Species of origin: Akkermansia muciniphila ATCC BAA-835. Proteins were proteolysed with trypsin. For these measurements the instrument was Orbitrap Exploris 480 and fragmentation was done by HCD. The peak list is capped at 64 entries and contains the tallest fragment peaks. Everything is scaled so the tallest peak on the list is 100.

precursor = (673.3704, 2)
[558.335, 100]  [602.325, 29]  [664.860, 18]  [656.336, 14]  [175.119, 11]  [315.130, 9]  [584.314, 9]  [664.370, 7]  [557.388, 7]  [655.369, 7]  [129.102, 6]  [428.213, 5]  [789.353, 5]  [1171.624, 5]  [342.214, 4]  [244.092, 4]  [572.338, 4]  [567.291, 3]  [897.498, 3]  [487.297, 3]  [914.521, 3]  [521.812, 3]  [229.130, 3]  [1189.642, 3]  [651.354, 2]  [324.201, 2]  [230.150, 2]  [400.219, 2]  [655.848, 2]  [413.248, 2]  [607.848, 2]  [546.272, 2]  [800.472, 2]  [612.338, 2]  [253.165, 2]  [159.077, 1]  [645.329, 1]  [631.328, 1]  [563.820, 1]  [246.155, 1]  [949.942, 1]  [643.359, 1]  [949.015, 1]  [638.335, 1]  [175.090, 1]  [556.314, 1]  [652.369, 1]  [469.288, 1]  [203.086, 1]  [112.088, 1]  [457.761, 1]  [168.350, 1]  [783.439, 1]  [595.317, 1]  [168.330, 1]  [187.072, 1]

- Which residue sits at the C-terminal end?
  R (arginine).

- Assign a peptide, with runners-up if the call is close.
  MATKNGADIIRR [99%]

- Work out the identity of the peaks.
  - imm R-NH3, 112.088
- a2, 175.090
- y1, 175.119
- b2, 203.086
- int(GAD), 244.092
- y8 2+, 457.761
- y9 2+, 521.812
- b5, 546.272
- y4, 557.388
- y10-NH3 2+, 563.820
- y10 2+, 572.338
- y11 2+, 607.848
- prec-H2O 2+, 664.370
- prec-NH3 2+, 664.860
- y7-NH3, 783.439
- b8, 789.353
- y7, 800.472
- y8-NH3, 897.498
- y8, 914.521
- b11, 1171.624